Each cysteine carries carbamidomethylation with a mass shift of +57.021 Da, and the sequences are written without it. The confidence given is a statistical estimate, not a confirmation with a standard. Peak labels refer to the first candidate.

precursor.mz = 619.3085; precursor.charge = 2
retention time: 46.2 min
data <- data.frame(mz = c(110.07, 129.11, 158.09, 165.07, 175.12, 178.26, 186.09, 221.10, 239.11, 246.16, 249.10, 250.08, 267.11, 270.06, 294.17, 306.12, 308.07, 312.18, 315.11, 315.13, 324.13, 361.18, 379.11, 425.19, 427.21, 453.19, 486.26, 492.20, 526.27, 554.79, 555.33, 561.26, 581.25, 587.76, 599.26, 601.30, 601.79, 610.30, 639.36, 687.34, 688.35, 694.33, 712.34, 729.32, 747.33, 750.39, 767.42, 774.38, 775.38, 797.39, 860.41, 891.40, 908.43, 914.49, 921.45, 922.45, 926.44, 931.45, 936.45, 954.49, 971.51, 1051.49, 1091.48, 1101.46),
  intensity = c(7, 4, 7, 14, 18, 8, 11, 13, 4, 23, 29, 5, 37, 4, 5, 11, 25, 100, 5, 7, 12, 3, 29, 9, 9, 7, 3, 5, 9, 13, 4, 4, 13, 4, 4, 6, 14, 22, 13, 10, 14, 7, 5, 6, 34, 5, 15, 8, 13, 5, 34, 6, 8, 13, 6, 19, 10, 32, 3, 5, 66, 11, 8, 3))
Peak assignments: y1 175.12, y2 312.18, y3 427.21, y4 526.27, y5 639.36, y6 767.42, y7 914.49, y8 971.51, y8^2+ 486.26, y9^2+ 554.79, b2 267.11, b3 324.13, b5 599.26, b6 712.34, b8 926.44, y1-17 158.09, y2-18 294.17, y6-17 750.39, y8-17 954.49, b2-18 249.10, b3-18 306.12, b4-18 453.19, b5-18 581.25, b6-18 694.33, b8-18 908.43, a2 239.11, p-18^2+ 610.30, imm H 110.07
Proposed peptide: EHGFQLVDHR
Chance of being right: 99%
Modifications: none
Calculated mass: 1236.6000 Da
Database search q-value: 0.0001
Protein match: Ferric uptake regulation protein (fur, Q2KD86)
Position in protein: 120-129
Order not fixed by the main ion series: none

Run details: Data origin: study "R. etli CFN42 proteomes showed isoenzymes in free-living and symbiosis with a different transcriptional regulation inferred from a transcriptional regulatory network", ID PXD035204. The sample analysed here came from Rhizobium etli CFN 42. Cells lysed in urea/CHAPS, reduced, alkylated with IAA, ethanol-precipitated, lysines chemically acetylated, trypsin-digested, SDC removed; nano-LC-MS/MS on Orbitrap, MaxQuant label-free identification. Recorded for this sample: strain: CFN42; material: free-living cells; setting: free-living culture; time: 6 h growth; medium: minimal medium with ammonium chloride and succinate. The proteins were cleaved with trypsin. The spectra come from LTQ, and fragmentation was by HCD.